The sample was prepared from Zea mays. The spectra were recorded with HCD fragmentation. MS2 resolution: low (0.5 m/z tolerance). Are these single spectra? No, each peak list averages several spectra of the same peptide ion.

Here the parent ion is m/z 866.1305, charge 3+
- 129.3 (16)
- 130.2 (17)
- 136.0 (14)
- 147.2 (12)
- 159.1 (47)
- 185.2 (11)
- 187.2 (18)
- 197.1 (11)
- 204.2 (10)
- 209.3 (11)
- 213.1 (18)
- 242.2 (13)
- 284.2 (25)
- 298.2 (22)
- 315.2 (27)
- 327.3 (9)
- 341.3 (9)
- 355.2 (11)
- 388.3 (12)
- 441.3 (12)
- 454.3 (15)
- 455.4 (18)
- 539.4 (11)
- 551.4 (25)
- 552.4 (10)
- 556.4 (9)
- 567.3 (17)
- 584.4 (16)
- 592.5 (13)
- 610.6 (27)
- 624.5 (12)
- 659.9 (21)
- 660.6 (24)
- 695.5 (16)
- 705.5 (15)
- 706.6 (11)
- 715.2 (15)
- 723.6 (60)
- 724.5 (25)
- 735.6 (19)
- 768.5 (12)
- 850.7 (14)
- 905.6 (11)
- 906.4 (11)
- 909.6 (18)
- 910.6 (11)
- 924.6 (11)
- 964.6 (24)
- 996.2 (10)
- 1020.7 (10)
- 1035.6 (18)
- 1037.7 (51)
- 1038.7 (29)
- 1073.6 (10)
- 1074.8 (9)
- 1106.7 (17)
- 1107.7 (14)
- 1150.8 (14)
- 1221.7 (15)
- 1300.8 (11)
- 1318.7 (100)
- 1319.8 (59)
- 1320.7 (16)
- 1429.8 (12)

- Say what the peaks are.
  1318.7: y13
723.6: b8
1319.8: y13 M+1
1037.7: b10
159.1: imm W
1038.7: b10 M+1
551.4: y5
724.5: b8 M+1
964.6: y9
298.2: b3
659.9: y13++
735.6: y7
909.6: b9
1035.6: y10
567.3: b6
1106.7: y11
130.2: y1-NH3
695.5: a8
454.3: b5
705.5: b8-H2O
1221.7: y12
850.7: y8
136.0: imm Y
1150.8: b11
1107.7: y11 M+1
624.5: b7
1429.8: y14-NH3
388.3: y4
147.2: y1
910.6: b9 M+1
552.4: y5 M+1
1020.7: b10-NH3

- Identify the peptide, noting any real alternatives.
  IPSVGLGVWQIQPDAANDAIYAAVK
Confidence in the match: near certain

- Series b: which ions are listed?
  b3, b5, b6, b7, b8, b9, b10 and b11.

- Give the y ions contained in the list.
  y1, y4, y5, y7, y8, y9, y10, y11, y12 and y13.

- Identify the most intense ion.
  The ion y13 accounts for m/z 1318.7: the last 13 residues (PDAANDAIYAAVK), charge 1+.

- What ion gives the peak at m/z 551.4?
  The signal at m/z 551.4 corresponds to y5, namely the last 5 residues (YAAVK), charge 1+.